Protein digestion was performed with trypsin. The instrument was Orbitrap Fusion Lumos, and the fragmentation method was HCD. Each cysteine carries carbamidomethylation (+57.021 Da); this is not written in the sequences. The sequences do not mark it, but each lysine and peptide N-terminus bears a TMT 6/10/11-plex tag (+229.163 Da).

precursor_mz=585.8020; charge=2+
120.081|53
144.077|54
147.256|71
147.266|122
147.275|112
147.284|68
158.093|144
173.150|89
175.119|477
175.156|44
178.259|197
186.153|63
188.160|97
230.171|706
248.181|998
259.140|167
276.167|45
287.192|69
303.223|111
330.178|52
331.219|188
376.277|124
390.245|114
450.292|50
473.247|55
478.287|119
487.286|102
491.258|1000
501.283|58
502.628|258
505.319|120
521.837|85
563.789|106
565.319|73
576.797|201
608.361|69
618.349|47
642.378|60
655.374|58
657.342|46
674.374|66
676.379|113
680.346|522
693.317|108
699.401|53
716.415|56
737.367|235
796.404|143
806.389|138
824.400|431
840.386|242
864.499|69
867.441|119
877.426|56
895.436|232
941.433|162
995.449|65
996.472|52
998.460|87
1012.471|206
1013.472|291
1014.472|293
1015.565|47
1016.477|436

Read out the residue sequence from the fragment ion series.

The neutral mass calculated from the precursor m/z 585.8020 and charge 2+ is 1169.589 Da.

y-ion series, C-terminus onward, starting at 19.018 (water plus a proton):
y1 175.119: +156.101 = R
y2 276.167: +101.048 = T
y? 491.258: +215.091 = a gap that fits N + T, or Q + S (order open)
y? 693.317: +202.059 = a gap that fits A + M, or D + S (order open)
y? 840.386: +147.069 = F
Whole peptide (MH+) minus the last y ion: 330.21 = T with the terminal +229.16

Start at 1.007 (a proton) and follow the b series from the N-terminus:
b1 331.219: +330.212 = T with the terminal +229.16
b2 478.287: +147.068 = F
b3 565.319: +87.032 = S
b4 680.346: +115.027 = D
b5 737.367: +57.021 = G
b6 824.400: +87.033 = S
b7 895.436: +71.036 = A
End of the b ladder to MH+ - H2O: 257.15 = a gap that fits R + T (order open)

The matching peptide is TFSDGSATR; 1169.588 Da is its calculated mass.

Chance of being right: 0.99
Annotation: 175.119: y1 +R, 276.167: y2 +T, 491.258: y5 +GSA, 693.317: y7 +SD, 840.386: y8 +F, 331.219: b1 +T, 478.287: b2 +F, 565.319: b3 +S, 680.346: b4 +D, 737.367: b5 +G, 824.400: b6 +S, 895.436: b7 +A, 158.093: y1-NH3, 259.140: y2-NH3, 330.178: y3-NH3, 473.247: y5-H2O, 806.389: b6-H2O, 877.426: b7-H2O, 303.223: a1, 450.292: a2, 796.404: a6, 867.441: a7, 576.797: p-H2O^2+, 120.081: imm F, 230.171: tag ion